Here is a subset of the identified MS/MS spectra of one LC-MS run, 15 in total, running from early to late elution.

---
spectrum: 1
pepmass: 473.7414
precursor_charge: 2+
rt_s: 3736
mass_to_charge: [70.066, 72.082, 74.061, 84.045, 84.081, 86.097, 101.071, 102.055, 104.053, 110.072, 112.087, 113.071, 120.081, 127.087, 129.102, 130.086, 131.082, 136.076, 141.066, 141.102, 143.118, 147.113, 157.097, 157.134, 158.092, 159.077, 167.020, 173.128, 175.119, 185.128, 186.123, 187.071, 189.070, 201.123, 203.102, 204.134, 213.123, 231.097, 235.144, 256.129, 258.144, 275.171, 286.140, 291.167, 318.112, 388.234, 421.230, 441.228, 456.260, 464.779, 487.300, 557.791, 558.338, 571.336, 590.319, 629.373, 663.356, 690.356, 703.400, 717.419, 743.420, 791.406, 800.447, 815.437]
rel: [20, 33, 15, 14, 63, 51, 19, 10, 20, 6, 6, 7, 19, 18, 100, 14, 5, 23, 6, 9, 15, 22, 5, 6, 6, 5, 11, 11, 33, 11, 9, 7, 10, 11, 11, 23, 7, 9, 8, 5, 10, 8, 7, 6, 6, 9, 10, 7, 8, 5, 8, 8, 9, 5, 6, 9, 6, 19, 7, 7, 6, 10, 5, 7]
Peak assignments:
* 175.119 = y1
* 388.234 = y4
* 487.300 = y5
* 558.338 = y6
* 629.373 = y7
* 815.437 = y9
* 189.070 = b2
* 318.112 = b3
* 158.092 = y1-NH3
* 72.082 = Imm-V
* 84.045 = Imm-E-H2O
* 102.055 = Imm-E
* 104.053 = Imm-M
* 112.087 = Imm-R-NH3
Top candidate: MGEAAVAAAR
How sure: 99%
Other possibilities: n/a
Modified residues: none; Molecular formula: C38H67N13O13S; Measured neutral mass: 945.468 Da
Another precursor seems to contribute: RVPAFTAGK (2+), giving y1 147.113, y2 204.134, y3 275.171, b5 571.336, b7 743.420, b8 800.447

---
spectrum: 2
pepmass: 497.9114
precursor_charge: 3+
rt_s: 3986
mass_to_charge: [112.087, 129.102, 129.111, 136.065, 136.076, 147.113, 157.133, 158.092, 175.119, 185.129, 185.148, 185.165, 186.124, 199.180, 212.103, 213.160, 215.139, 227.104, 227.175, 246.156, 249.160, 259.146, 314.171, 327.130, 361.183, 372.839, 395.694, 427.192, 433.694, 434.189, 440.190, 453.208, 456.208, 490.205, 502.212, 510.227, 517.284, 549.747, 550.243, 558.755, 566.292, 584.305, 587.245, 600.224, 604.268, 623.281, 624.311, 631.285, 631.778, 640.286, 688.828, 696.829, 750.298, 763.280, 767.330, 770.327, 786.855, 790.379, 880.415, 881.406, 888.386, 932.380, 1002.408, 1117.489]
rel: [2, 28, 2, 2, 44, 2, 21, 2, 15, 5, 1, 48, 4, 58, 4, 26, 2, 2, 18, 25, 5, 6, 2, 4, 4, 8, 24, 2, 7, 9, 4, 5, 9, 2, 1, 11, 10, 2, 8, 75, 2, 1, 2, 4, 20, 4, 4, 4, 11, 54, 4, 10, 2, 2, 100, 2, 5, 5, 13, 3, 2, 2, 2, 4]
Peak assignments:
* 175.119 = y1
* 517.284 = y4
* 259.146 = y4++
* 790.379 = y7
* 395.694 = y7++
* 453.208 = y8++
* 510.227 = y9++
* 558.755 = y10++
* 372.839 = y10+++
* 640.286 = y11++
* 427.192 = y11+++
* 696.829 = y12++
* 213.160 = b2
* 158.092 = y1-NH3
* 888.386 = y8-NH3
* 549.747 = y10-H2O++
* 550.243 = y10-NH3++
* 631.285 = y11-H2O++
* 631.778 = y11-NH3++
* 185.165 = a2
* 212.103 = int PN
* 327.130 = int PND
* 600.224 = int PNDGTD
* 112.087 = Imm-R-NH3
* 136.076 = Imm-Y
Top candidate: VLYPNDGTDEGRR
How sure: 99%
Other possibilities: n/a
Modified residues: none; Molecular formula: C62H98N20O23; Measured neutral mass: 1490.712 Da

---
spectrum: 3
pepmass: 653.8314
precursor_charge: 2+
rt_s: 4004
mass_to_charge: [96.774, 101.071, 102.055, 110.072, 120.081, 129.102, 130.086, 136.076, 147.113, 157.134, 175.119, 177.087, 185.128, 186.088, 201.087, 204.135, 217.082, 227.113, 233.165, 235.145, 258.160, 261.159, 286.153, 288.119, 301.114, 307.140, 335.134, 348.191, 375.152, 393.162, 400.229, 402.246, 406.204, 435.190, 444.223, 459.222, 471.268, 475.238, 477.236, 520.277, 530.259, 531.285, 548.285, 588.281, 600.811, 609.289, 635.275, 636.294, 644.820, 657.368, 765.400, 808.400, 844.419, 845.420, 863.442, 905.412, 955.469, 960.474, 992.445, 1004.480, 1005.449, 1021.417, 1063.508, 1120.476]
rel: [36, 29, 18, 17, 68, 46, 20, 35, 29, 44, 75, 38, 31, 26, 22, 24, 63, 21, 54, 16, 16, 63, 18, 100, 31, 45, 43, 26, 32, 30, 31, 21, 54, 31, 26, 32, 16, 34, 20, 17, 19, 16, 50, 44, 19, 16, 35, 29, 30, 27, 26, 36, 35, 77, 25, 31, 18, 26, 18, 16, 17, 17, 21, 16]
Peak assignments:
* 175.119 = y1
* 402.246 = y3
* 531.285 = y4
* 863.442 = y8
* 1063.508 = y10
* 444.223 = b4
* 905.412 = b9
* 1004.480 = b10
* 286.153 = y2-NH3
* 845.420 = y8-H2O
* 227.113 = b2-NH3
* 644.820 = p-H2O++
* 101.071 = Imm-Q
* 102.055 = Imm-E
* 120.081 = Imm-F
Top candidate: SRAEGFGAEVQR
How sure: 99%
Other possibilities: n/a
Modified residues: none; Molecular formula: C54H87N19O19; Measured neutral mass: 1305.648 Da

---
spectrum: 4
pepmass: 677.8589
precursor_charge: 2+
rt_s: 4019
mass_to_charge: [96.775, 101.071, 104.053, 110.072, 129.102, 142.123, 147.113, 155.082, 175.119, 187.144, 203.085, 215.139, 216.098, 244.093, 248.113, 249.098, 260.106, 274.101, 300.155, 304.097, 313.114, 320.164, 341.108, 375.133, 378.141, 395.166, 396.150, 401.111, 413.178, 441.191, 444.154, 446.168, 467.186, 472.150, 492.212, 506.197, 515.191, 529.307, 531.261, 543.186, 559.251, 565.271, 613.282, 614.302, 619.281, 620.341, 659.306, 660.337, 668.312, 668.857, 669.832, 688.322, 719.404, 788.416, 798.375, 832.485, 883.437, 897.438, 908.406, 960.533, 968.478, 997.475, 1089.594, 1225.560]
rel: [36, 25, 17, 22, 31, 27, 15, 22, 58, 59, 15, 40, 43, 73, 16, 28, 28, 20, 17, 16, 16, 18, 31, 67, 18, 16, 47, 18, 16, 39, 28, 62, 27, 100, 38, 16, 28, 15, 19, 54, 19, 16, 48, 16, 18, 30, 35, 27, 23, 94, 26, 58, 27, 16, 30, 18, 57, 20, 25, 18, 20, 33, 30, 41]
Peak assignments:
* 175.119 = y1
* 620.341 = y6
* 719.404 = y7
* 832.485 = y8
* 960.533 = y9
* 1089.594 = y10
* 395.166 = b3
* 248.113 = b2-H2O
* 249.098 = b2-NH3
* 378.141 = b3-NH3
* 506.197 = b4-NH3
* 619.281 = b5-NH3
* 101.071 = a1
* 668.857 = p-H2O++
* 110.072 = Imm-H
Top candidate: QHEQLVSTASVR
How sure: 99%
Other possibilities: n/a
Modified residues: none; Molecular formula: C56H95N19O20; Measured neutral mass: 1353.703 Da

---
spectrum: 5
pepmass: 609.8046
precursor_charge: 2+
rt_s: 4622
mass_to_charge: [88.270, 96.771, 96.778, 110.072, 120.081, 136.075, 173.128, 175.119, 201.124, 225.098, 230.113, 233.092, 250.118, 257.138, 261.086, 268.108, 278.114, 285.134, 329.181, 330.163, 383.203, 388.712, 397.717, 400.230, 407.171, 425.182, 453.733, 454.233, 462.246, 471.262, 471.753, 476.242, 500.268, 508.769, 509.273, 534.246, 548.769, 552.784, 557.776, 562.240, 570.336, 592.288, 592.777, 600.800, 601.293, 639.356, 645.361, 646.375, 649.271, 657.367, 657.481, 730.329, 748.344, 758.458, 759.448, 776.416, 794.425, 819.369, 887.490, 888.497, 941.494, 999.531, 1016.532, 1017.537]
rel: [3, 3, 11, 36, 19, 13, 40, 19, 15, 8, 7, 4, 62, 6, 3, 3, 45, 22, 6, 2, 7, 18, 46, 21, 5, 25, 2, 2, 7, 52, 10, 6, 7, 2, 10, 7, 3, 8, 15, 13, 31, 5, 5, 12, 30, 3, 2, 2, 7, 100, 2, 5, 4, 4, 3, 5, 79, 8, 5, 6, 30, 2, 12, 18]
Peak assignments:
* 175.119 = y1
* 400.230 = y3
* 471.262 = y4
* 570.336 = y5
* 657.367 = y6
* 794.425 = y7
* 397.717 = y7++
* 941.494 = y8
* 552.784 = y9++
* 278.114 = b2
* 425.182 = b3
* 562.240 = b4
* 649.271 = b5
* 748.344 = b6
* 383.203 = y3-NH3
* 639.356 = y6-H2O
* 776.416 = y7-H2O
* 388.712 = y7-H2O++
* 462.246 = y8-H2O++
* 261.086 = b2-NH3
* 407.171 = b3-H2O
* 730.329 = b6-H2O
* 250.118 = a2
* 534.246 = a4
* 600.800 = p-H2O++
* 601.293 = p-NH3++
* 225.098 = int HS
* 257.138 = int FH-CO
* 285.134 = int FH
* 110.072 = Imm-H
* 120.081 = Imm-F
* 136.075 = Imm-Y
Top candidate: NYFHSVAPQR
How sure: 99%
Other possibilities: n/a
Modified residues: none; Molecular formula: C55H79N17O15; Measured neutral mass: 1217.595 Da

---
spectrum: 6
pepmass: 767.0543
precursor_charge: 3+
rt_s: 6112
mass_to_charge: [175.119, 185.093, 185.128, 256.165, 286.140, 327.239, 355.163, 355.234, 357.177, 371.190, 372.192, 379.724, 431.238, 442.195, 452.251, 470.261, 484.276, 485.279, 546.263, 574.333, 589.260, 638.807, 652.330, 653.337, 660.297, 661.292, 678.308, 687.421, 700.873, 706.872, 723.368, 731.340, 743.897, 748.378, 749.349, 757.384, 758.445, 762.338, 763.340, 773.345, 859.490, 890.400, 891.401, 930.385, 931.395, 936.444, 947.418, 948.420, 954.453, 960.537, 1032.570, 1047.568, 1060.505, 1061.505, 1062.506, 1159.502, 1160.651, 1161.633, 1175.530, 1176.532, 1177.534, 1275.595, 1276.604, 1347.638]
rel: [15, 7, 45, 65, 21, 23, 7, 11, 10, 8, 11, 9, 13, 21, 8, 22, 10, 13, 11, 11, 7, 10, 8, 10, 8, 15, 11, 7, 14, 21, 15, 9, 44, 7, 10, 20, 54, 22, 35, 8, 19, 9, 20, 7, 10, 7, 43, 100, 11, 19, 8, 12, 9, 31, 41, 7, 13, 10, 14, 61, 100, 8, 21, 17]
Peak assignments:
* 758.445 = y7
* 379.724 = y7++
* 859.490 = y8
* 960.537 = y9
* 1047.568 = y10
* 185.093 = b2
* 442.195 = b4
* 652.330 = b6
* 723.368 = b7
* 954.453 = b10
* 327.239 = y3-H2O
* 936.444 = b10-H2O
* 286.140 = a3
Top candidate: SPEQPLASSGPSNSTTPNTTVVK
How sure: 90%
Other possibilities: n/a
Modified residues: none; Molecular formula: C96H159N27O38; Measured neutral mass: 2298.141 Da

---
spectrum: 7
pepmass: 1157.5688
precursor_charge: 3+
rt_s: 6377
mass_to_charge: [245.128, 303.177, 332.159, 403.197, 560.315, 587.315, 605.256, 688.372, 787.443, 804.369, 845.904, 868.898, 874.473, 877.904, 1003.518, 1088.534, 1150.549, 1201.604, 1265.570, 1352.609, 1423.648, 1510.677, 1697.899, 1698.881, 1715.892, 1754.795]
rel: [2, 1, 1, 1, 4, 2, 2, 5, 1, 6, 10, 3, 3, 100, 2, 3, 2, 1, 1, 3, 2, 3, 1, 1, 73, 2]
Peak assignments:
* 303.177 = y2
* 560.315 = y5
* 688.372 = y6
* 787.443 = y7
* 874.473 = y8
* 1003.518 = y9
* 1150.549 = y10
* 1265.570 = y11
* 1352.609 = y12
* 1423.648 = y13
* 1510.677 = y14
* 804.369 = y15++
* 1754.795 = y16
* 877.904 = y16++
* 845.904 = y16-CH4SO++
* 868.898 = y16-H2O++
* 1698.881 = b17-H2O
* 245.128 = int FP
* 332.159 = int FPS
* 403.197 = int FPSA
Top candidate: (+42.01)-MKSVITTVVGAADSASRFPSASDM(+15.99)ESVQGSIQR
How sure: 85%
Other possibilities: n/a
Modified residues: acetylation on the N-terminus and oxidation on M24; Molecular formula: C144H240N42O53S2; Measured neutral mass: 3469.685 Da

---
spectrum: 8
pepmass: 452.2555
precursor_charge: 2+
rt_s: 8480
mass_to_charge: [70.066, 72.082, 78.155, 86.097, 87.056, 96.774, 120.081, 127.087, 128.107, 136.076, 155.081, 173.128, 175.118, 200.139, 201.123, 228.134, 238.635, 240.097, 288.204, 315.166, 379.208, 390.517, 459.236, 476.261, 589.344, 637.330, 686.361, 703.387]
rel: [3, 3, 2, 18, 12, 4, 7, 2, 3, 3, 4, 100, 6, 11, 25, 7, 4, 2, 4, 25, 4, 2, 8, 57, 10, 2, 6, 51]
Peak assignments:
* 175.118 = y1
* 379.208 = y3
* 476.261 = y4
* 238.635 = y4++
* 589.344 = y5
* 703.387 = y6
* 201.123 = b2
* 315.166 = b3
* 459.236 = y4-NH3
* 686.361 = y6-NH3
* 173.128 = a2
* 127.087 = int PG-CO
* 155.081 = int PG
* 200.139 = int IN-CO
* 228.134 = int IN
* 70.066 = Imm-P
* 86.097 = Imm-L/I
* 87.056 = Imm-N
* 120.081 = Imm-F
Top candidate: SINLPGFR
How sure: 99%
Other possibilities: n/a
Modified residues: none; Molecular formula: C41H66N12O11; Measured neutral mass: 902.496 Da

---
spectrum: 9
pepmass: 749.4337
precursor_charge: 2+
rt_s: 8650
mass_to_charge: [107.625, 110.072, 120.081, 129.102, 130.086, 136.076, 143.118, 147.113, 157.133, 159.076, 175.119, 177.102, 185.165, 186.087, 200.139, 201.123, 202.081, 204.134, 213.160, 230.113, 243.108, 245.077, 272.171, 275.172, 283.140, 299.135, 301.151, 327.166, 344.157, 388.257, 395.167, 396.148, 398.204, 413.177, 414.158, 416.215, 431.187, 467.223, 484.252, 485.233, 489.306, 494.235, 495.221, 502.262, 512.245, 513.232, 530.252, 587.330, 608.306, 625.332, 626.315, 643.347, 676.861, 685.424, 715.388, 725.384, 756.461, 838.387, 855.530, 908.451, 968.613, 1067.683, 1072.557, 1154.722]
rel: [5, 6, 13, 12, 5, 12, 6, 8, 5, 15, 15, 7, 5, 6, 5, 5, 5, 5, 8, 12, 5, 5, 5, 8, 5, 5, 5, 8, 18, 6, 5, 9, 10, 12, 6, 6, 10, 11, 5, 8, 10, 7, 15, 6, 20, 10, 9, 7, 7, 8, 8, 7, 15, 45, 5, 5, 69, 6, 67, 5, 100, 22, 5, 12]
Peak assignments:
* 147.113 = y1
* 275.172 = y3
* 388.257 = y4
* 489.306 = y5
* 685.424 = y7
* 756.461 = y8
* 855.530 = y9
* 968.613 = y10
* 1067.683 = y11
* 1154.722 = y12
* 159.076 = b2
* 230.113 = b3
* 344.157 = b4
* 431.187 = b5
* 530.252 = b6
* 643.347 = b7
* 129.102 = y1-H2O
* 130.086 = y1-NH3
* 200.139 = y2-H2O
* 201.123 = y2-NH3
* 413.177 = b5-H2O
* 414.158 = b5-NH3
* 512.245 = b6-H2O
* 513.232 = b6-NH3
* 625.332 = b7-H2O
* 626.315 = b7-NH3
* 725.384 = b8-NH3
* 502.262 = a6
* 185.165 = int VL-CO
* 186.087 = int AN
* 202.081 = int NS
* 213.160 = int VL
* 243.108 = int GAN
* 283.140 = int NSV-H2O
* 301.151 = int NSV
Top candidate: TGANSVLVAPVTLGAK
How sure: 99%
Other possibilities: n/a
Modified residues: none; Molecular formula: C66H116N18O21; Measured neutral mass: 1496.853 Da

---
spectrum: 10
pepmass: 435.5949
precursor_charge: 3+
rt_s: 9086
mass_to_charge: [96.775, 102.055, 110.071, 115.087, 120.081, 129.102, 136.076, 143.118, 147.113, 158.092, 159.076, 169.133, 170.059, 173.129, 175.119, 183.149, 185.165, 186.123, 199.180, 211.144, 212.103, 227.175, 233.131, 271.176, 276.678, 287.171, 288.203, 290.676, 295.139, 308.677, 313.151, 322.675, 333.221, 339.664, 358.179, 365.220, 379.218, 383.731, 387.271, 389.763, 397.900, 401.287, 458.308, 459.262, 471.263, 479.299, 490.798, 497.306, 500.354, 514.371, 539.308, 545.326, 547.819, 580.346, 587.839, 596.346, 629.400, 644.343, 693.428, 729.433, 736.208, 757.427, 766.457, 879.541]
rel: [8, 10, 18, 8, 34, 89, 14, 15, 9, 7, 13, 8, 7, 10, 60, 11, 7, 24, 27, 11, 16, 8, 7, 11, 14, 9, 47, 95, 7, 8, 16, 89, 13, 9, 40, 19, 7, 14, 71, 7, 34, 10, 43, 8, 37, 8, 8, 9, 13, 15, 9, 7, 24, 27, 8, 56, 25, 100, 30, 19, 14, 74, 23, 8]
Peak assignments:
* 175.119 = y1
* 288.203 = y2
* 401.287 = y3
* 514.371 = y4
* 629.400 = y5
* 766.457 = y6
* 383.731 = y6++
* 879.541 = y7
* 490.798 = y8++
* 547.819 = y9++
* 596.346 = y10++
* 397.900 = y10+++
* 211.144 = b2
* 158.092 = y1-NH3
* 271.176 = y2-NH3
* 183.149 = a2
* 295.139 = int PNT-H2O
* 313.151 = int PNT
* 110.071 = Imm-H
Top candidate: IPNTLHDLILR
How sure: 99%
Other possibilities: n/a
Modified residues: none; Molecular formula: C59H101N17O16; Measured neutral mass: 1303.763 Da

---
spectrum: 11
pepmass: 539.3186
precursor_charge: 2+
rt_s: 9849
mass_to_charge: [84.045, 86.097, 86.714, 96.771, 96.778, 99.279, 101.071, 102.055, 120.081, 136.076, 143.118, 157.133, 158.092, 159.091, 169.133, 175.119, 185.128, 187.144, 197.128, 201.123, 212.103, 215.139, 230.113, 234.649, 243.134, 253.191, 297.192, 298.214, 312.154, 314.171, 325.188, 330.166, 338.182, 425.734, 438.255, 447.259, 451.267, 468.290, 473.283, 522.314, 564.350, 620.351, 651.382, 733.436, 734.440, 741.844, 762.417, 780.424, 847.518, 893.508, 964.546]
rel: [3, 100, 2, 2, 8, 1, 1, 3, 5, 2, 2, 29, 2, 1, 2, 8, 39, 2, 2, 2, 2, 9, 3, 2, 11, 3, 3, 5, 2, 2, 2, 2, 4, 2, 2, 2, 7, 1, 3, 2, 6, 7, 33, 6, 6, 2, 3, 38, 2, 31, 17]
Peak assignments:
* 175.119 = y1
* 338.182 = y2
* 451.267 = y3
* 564.350 = y4
* 651.382 = y5
* 780.424 = y6
* 893.508 = y7
* 447.259 = y7++
* 964.546 = y8
* 185.128 = b2
* 298.214 = b3
* 158.092 = y1-NH3
* 762.417 = y6-H2O
* 438.255 = y7-H2O++
* 157.133 = a2
* 201.123 = int SI
* 215.139 = int IE-CO
* 243.134 = int IE
* 312.154 = int IES-H2O
* 314.171 = int AIE
* 330.166 = int IES
* 84.045 = Imm-E-H2O
* 86.097 = Imm-L/I
* 102.055 = Imm-E
* 136.076 = Imm-Y
Top candidate: IAIESILYR
How sure: 99%
Other possibilities: n/a
Modified residues: none; Molecular formula: C50H84N12O14; Measured neutral mass: 1076.623 Da

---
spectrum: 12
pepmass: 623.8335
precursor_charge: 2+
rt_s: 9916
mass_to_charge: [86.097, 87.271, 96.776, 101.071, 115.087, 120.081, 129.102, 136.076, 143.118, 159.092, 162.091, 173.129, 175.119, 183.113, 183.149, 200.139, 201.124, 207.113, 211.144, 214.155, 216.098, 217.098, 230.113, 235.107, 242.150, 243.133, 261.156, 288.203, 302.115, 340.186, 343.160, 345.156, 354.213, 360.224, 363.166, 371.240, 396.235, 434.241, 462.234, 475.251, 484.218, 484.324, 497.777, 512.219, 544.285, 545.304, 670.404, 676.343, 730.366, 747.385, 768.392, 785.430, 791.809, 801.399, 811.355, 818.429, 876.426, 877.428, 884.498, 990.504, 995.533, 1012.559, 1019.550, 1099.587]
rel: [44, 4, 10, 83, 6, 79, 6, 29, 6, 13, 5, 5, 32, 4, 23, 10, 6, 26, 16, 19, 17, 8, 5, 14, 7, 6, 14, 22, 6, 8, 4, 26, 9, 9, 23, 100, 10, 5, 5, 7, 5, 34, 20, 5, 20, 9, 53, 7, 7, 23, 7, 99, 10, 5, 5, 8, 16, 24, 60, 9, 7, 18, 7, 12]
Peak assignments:
* 175.119 = y1
* 371.240 = y3
* 484.324 = y4
* 670.404 = y5
* 785.430 = y6
* 884.498 = y7
* 1012.559 = y8
* 1099.587 = y9
* 235.107 = b2
* 363.166 = b3
* 462.234 = b4
* 876.426 = b7
* 354.213 = y3-NH3
* 434.241 = y7-NH3++
* 995.533 = y8-NH3
* 497.777 = y8-H2O++
* 217.098 = b2-H2O
* 345.156 = b3-H2O
* 207.113 = a2
* 183.149 = int IP-CO
* 211.144 = int IP
* 216.098 = int SQ
* 302.115 = int DW
* 343.160 = int QVD
* 86.097 = Imm-L/I
* 101.071 = Imm-Q
* 120.081 = Imm-F
* 159.092 = Imm-W
Top candidate: FSQVDWIPVR
How sure: 99%
Other possibilities: n/a
Modified residues: none; Molecular formula: C59H87N15O15; Measured neutral mass: 1245.652 Da

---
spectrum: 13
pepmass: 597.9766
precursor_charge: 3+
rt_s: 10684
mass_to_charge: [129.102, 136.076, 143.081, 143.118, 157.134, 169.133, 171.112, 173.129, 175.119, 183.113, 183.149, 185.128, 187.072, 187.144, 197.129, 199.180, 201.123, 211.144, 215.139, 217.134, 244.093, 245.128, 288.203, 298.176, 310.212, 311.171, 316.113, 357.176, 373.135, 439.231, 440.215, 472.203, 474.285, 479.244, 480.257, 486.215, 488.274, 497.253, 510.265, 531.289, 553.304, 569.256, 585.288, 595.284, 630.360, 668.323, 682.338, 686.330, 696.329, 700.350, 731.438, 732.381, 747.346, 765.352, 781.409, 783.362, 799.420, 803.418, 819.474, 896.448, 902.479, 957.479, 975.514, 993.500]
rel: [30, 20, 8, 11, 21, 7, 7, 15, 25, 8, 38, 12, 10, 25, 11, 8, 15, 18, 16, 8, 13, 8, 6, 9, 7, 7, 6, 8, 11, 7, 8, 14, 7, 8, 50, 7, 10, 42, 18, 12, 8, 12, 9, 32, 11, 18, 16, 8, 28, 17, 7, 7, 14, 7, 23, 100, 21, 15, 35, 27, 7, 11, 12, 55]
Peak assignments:
* 175.119 = y1
* 480.257 = y4
* 595.284 = y5
* 696.329 = y6
* 783.362 = y7
* 896.448 = y8
* 993.500 = y9
* 497.253 = y9++
* 215.139 = b2
* 700.350 = b7
* 799.420 = b8
* 765.352 = y7-H2O
* 440.215 = y8-NH3++
* 197.129 = b2-H2O
* 310.212 = b3-H2O
* 682.338 = b7-H2O
* 781.409 = b8-H2O
* 187.144 = a2
* 143.118 = int IG-CO
* 171.112 = int IG
* 173.129 = int LS-CO
* 183.113 = int LS-H2O
* 183.149 = int PL-CO
* 187.072 = int GE
* 201.123 = int LS
* 211.144 = int PL
* 244.093 = int GGE
* 298.176 = int PLS
* 316.113 = int GEE
* 357.176 = int IGGE
* 373.135 = int GGEE
Top candidate: LTIGGEEVPLSTDGTFR
How sure: 99%
Other possibilities: n/a
Modified residues: none; Molecular formula: C78H126N20O28; Measured neutral mass: 1790.908 Da

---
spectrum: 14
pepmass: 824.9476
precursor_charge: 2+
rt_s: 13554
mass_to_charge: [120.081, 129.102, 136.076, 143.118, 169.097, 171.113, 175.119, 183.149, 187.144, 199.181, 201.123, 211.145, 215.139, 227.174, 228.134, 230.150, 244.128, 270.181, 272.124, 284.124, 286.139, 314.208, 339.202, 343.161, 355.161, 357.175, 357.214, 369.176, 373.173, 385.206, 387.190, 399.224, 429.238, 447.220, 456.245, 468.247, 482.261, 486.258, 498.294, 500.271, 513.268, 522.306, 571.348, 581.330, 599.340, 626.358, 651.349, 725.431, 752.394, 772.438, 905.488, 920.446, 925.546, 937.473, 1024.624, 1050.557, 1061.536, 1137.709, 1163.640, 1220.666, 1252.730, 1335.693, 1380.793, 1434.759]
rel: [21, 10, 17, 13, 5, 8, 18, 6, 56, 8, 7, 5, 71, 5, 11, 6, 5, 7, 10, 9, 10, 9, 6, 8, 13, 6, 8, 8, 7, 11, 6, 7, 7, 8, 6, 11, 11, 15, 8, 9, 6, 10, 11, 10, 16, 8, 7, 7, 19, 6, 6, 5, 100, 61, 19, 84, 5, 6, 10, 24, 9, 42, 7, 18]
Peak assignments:
* 175.119 = y1
* 522.306 = y4
* 651.349 = y5
* 752.394 = y6
* 937.473 = y8
* 1050.557 = y9
* 1163.640 = y10
* 1220.666 = y11
* 1335.693 = y12
* 1434.759 = y13
* 215.139 = b2
* 314.208 = b3
* 429.238 = b4
* 486.258 = b5
* 599.340 = b6
* 920.446 = y8-NH3
* 468.247 = b5-H2O
* 581.330 = b6-H2O
* 187.144 = a2
* 571.348 = a6
* 143.118 = int GI-CO
* 171.113 = int GI
* 199.181 = int II-CO
* 227.174 = int II
* 228.134 = int IN
* 272.124 = int VDG
* 286.139 = int DGI
* 385.206 = int LVDG
* 399.224 = int DGII
* 120.081 = Imm-F
Top candidate: TLVDGIINATESFLR
How sure: 99%
Other possibilities: n/a
Modified residues: none; Molecular formula: C73H121N19O24; Measured neutral mass: 1647.881 Da

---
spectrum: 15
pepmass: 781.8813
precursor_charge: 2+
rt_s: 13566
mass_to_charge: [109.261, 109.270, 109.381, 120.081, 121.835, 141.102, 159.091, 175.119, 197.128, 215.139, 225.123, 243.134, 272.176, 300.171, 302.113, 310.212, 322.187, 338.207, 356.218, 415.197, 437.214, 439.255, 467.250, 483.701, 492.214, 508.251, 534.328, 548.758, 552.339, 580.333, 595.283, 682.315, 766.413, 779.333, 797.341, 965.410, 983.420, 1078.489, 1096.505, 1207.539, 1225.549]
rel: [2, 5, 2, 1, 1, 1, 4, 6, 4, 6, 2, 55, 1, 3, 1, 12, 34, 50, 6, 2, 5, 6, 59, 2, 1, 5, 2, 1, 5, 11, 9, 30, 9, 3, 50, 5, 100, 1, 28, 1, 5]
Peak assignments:
* 175.119 = y1
* 322.187 = y2
* 437.214 = y3
* 508.251 = y4
* 595.283 = y5
* 682.315 = y6
* 797.341 = y7
* 983.420 = y8
* 492.214 = y8++
* 1096.505 = y9
* 548.758 = y9++
* 1225.549 = y10
* 225.123 = b2
* 338.207 = b3
* 467.250 = b4
* 580.333 = b5
* 766.413 = b6
* 779.333 = y7-H2O
* 965.410 = y8-H2O
* 483.701 = y8-NH3++
* 1078.489 = y9-H2O
* 1207.539 = y10-H2O
* 197.128 = a2
* 310.212 = a3
* 439.255 = a4
* 552.339 = a5
* 215.139 = int LE-CO
* 243.134 = int LE
* 272.176 = int IW-CO
* 300.171 = int IW
* 302.113 = int WD
* 356.218 = int LLE
* 415.197 = int IWD
* 120.081 = Imm-F
* 159.091 = Imm-W
Top candidate: (-17.03)-QLLEIWDSSADFR
How sure: 99%
Other possibilities: n/a
Modified residues: cyclisation to pyroglutamate on the N-terminus; Molecular formula: C71H103N17O23; Measured neutral mass: 1561.748 Da

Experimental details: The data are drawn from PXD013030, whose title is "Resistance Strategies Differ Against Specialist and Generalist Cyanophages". Conditions of this sample: organism: Synechococcus; treatment: cyanophage infection. Proteins were cut into peptides with trypsin. Mass spectrometer Q Exactive, fragmentation HCD.